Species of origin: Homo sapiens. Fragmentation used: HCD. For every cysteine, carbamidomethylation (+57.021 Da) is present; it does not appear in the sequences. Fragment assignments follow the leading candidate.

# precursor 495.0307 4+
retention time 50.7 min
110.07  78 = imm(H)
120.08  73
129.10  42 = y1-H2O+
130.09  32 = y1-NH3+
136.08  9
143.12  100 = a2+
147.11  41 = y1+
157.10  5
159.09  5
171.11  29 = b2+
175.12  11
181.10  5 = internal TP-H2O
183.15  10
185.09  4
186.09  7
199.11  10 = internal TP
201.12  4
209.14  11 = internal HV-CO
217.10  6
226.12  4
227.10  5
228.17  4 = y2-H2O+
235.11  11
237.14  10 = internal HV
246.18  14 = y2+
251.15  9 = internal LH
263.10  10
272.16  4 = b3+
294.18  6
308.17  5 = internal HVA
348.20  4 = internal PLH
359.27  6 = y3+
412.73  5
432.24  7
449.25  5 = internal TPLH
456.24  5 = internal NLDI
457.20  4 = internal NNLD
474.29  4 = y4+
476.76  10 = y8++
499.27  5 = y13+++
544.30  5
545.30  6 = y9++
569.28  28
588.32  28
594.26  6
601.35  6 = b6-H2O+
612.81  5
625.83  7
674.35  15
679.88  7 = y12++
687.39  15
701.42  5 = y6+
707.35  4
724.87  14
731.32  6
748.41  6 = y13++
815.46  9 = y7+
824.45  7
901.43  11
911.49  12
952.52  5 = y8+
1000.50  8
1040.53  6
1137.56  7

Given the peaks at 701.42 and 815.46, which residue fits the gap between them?
Here the gap is 114.04, a match for asparagine (N) with its residue mass of 114.04.

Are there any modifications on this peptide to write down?
The answer is no.

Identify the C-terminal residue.
K (lysine).

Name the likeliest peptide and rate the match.
1) GLTPLHVAVHHNNLDIVK | 99%

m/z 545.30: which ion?
Assignment for m/z 545.30: y9++, i.e. the last 9 residues (HHNNLDIVK), charge 2+.

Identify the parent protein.
Ankyrin-1 (ANK1, P16157), residues 569 to 586.

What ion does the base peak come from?
Peak at m/z 143.12, assigned a2+: the first 2 residues (GL), charge 1+, minus CO.